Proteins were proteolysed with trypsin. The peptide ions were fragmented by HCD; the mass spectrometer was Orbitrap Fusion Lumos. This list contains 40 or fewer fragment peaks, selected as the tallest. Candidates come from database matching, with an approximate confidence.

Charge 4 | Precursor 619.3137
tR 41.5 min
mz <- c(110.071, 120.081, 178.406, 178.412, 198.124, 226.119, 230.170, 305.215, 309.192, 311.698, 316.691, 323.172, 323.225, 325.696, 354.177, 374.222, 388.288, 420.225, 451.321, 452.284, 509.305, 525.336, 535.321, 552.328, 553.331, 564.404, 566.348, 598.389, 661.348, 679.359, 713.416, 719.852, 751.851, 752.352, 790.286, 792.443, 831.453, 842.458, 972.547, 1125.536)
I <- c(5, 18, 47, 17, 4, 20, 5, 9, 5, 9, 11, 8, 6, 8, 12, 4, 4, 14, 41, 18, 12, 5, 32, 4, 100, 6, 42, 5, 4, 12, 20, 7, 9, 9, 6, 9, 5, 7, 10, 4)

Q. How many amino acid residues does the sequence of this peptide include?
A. 15 residues.

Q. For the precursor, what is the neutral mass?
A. 2473.226 Da, found by subtracting 1.00728 from the m/z and multiplying the difference by 4.

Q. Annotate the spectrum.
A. 451.32 is y1 +K(+304.21), 566.35 is y2 +D, 713.42 is y3 +F, 842.46 is y4 +E, 751.85 is y9++, 452.28 is b1 +(+304.21)-F, 553.33 is b2 +T, 972.55 is b6, 719.85 is y9-CH4SO++, 535.32 is b2-H2O, 525.34 is a2, 198.12 is internal PQ-CO, 226.12 is internal PQ, 323.17 is internal PPQ, 354.18 is internal QPQ, 420.23 is internal PPPQ, 790.29 is internal PQQC(+57.02)M(+15.99)E, 120.08 is Imm-F, 305.22 is intact tag, 752.35 is y9++ isotope

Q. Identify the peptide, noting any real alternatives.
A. (+304.21)-FTPPPQPQQC(+57.02)M(+15.99)EFDK(+304.21)
Chance of being right: 0.99
Next best: none found

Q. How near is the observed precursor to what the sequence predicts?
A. Error -0.4 ppm vs. calculated m/z 619.3140.

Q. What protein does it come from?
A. Inactive tyrosine-protein kinase 7 (PTK7, Q13308), residues 504 to 518.

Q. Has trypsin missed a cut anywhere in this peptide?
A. No, none.